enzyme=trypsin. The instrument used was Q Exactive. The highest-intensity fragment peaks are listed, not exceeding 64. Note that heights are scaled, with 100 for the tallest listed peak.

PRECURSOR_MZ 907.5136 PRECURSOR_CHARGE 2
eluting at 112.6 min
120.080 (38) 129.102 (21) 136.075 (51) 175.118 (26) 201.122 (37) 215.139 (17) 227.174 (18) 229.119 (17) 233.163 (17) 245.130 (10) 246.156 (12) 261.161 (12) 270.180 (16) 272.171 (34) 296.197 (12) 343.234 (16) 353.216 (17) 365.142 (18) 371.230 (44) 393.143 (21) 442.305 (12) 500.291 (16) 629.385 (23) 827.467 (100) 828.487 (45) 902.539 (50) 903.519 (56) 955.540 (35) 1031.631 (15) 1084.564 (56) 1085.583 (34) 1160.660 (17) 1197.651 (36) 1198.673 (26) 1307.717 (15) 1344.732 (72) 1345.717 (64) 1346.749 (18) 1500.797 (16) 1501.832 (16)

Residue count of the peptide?
Its length is 16 residues.

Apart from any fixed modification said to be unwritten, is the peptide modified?
Nope.

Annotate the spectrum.
120.080 -> imm F, 175.118 -> y1, 201.122 -> b2, 215.139 -> TL internal, 233.163 -> FI-CO internal, 245.130 -> PF internal, 261.161 -> FI internal, 270.180 -> LGV internal, 272.171 -> y2, 296.197 -> b3-H2O, 343.234 -> a4, 353.216 -> b4-H2O, 371.230 -> b4, 629.385 -> y5, 827.467 -> y7, 955.540 -> y8, 1084.564 -> y9, 1197.651 -> y10, 1344.732 -> y11, 1500.797 -> y13

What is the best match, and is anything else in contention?
VTLGVFIEQPTPFLPR (0.99)